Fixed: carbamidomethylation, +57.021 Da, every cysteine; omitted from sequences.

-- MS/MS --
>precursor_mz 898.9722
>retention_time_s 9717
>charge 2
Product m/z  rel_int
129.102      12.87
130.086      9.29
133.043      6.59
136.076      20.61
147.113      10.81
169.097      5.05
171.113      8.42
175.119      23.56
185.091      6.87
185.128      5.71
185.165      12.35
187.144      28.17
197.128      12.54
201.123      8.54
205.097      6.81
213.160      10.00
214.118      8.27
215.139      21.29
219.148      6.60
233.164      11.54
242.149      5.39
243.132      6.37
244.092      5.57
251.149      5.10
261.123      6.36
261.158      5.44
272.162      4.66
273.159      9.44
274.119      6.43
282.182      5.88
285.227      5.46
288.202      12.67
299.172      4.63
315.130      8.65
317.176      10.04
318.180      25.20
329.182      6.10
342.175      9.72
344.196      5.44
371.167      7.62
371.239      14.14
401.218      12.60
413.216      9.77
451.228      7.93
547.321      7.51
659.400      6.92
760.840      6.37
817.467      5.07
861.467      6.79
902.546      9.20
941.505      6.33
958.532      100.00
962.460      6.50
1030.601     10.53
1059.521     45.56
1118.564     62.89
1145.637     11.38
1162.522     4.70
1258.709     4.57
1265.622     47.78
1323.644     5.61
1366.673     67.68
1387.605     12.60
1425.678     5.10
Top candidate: LGFITFCPSNLGTTLR
Reliability: almost certain
Mods: only the fixed ones
Molecular formula: C81H129N21O23S
Precursor mass error: +0.4 ppm
Share of listed intensity explained: 56%
Bond coverage: 10 of 15
Order taken from the database: L1-G2, S9-L11, G12-T14
Peak annotations: [(958.532, "y9"), (1366.673, "y12"), (1118.564, "y10"), (1265.622, "y11"), (187.144, "internal-IT-28"), (318.180, "b3"), (175.119, "y1"), (215.139, "internal-IT"), (371.239, "y3-18"), (288.202, "y2"), (197.128, "internal-IT-18"), (233.164, "internal-FI-28"), (171.113, "b2"), (547.321, "y5"), (185.091, "internal-PS"), (205.097, "internal-GF"), (861.467, "y8"), (133.043, "C(cam) immonium"), (941.505, "y9-17"), (261.158, "internal-FI"), (272.162, "internal-LGT")]

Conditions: Material from Schistosoma mansoni was analysed. Recorded for this sample: material: male head; time: adult, 45 days after mouse infection; sex: male. Proteolytic enzyme: trypsin.